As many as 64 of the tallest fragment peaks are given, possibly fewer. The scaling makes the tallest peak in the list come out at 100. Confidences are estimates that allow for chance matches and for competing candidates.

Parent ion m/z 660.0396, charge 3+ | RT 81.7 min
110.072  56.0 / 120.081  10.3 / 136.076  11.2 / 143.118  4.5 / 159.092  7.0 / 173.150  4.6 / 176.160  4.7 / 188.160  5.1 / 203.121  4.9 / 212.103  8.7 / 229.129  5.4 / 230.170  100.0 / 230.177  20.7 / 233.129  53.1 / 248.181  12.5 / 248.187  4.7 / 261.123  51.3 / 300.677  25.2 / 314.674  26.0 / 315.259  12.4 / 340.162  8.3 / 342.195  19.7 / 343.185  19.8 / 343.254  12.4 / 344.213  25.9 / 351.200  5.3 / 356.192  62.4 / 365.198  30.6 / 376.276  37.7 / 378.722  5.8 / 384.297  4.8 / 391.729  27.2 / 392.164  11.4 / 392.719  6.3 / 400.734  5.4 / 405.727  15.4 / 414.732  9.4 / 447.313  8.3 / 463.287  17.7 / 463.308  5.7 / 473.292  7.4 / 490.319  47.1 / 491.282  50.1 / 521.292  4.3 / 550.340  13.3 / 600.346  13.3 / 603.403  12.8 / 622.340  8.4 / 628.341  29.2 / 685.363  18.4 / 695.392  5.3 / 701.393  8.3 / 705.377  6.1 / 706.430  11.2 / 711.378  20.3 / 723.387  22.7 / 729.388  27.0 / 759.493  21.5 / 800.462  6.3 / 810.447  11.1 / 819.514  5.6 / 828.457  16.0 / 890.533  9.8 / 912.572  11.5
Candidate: (+229.16)-NFHTVPYMVGINK(+229.16)
Est. probability: 99%
Mods: a TMT 6/10/11-plex tag on the N-terminus and a TMT 6/10/11-plex tag on K13; Elemental formula: C86[13C]8H146N20[15N]2O22S; Precursor mass error: +2.9 ppm; Matched intensity: 69%; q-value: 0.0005; Source protein: Liver carboxylesterase 1 (CES1, P23141); Precursor neutral mass: 1977.097 Da; Residues whose order the peaks leave open: P6-Y7, V9-G10
Identified fragments: 230.170: intact tag, 356.192: b4-H2O++, 110.072: immonium H, 233.129: int(PY-CO), 261.123: int(PY), 491.282: b2, 490.319: y2, 376.276: y1, 365.198: b4++, 628.341: b3, 729.388: b4, 314.674: b3++, 344.213: b1, 759.493: y5, 711.378: b4-H2O, 463.287: a2, 828.457: b5, 405.727: b5-H2O++, 600.346: a3, 603.403: y3, 392.164: int(PYM), 136.076: immonium Y, 810.447: b5-H2O, 120.081: immonium F, 890.533: y6, 414.732: b5++, 701.393: a4, 473.292: y2-NH3, 800.462: a5

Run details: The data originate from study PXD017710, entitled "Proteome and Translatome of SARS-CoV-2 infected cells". The sample comes from Homo sapiens. Recorded for this sample: run type: fraction series; material: cells; fraction: 8. Enzymatic digestion was performed using trypsin. MS/MS on Q Exactive HF, fragmentation by HCD.